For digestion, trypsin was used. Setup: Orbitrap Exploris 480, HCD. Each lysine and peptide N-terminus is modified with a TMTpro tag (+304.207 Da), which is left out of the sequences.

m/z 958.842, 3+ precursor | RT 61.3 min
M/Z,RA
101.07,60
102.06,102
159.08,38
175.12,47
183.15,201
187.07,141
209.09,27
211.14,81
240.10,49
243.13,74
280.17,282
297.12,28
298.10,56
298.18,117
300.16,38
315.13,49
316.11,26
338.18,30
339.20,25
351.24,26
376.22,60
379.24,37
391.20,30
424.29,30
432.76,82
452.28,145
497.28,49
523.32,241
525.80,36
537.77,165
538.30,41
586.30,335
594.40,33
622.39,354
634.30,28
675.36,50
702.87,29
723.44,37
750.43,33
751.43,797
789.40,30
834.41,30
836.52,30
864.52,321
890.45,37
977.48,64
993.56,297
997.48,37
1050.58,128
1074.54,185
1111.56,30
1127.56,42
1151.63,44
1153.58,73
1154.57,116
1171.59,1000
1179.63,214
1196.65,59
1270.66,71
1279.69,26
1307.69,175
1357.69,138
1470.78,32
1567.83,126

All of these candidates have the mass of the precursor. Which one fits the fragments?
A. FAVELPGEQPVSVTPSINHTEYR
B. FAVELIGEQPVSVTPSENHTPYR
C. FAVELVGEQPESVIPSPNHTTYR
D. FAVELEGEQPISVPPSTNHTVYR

D (FAVELEGEQPISVPPSTNHTVYR).

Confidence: 99%
Assigned peaks:
y10: 1171.59
b4: 751.43
b3: 622.39
y10^2+: 586.30
b5: 864.52
b6: 993.56
int PIS-H2O: 280.17
b2: 523.32
b8: 1179.63
int PI-CO: 183.15
y9: 1074.54
b9: 1307.69
y9^2+: 537.77
b1: 452.28
int EG: 187.07
y12: 1357.69
b7: 1050.58
y14: 1567.83
int PIS: 298.18
y10-NH3: 1154.57
Imm-E: 102.06
int PI: 211.14
int EL: 243.13
y10-H2O: 1153.58
y11: 1270.66
y8: 977.48
Imm-Q: 101.07
int EGE-H2O: 298.10
y5: 675.36
int GEQ: 315.13
y1: 175.12
a8: 1151.63
y4: 538.30
int EG-CO: 159.08
int AVE: 300.16
a4: 723.44
y7: 890.45
a3: 594.40
y13: 1470.78
y2: 338.18
a5: 836.52
y6: 789.40
a1: 424.29
int GEQ-H2O: 297.12
int PPSTNH: 634.30
int EGE: 316.11
a9: 1279.69
int QPI: 339.20